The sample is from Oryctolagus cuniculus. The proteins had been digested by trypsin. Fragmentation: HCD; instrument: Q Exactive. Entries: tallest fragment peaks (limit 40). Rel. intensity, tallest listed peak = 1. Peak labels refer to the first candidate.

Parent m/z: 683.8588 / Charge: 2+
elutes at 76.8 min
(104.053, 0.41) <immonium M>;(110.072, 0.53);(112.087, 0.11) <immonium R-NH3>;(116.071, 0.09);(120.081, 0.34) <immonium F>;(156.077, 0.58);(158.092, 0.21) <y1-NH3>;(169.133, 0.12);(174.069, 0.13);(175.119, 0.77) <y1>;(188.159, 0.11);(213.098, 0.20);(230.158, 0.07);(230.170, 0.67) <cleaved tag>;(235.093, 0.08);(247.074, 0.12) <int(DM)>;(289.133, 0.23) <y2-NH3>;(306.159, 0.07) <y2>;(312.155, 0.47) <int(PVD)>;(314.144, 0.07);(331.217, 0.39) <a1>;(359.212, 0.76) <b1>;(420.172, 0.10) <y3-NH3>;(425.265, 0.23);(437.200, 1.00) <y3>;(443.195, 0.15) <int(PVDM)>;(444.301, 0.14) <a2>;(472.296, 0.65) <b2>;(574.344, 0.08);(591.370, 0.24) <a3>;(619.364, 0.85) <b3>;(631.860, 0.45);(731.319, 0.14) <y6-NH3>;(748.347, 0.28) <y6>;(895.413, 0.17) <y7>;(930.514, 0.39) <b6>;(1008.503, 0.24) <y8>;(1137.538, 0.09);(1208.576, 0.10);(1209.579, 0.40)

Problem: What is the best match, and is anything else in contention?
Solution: (tmt)-ELFPVDMMR (confidence 99%)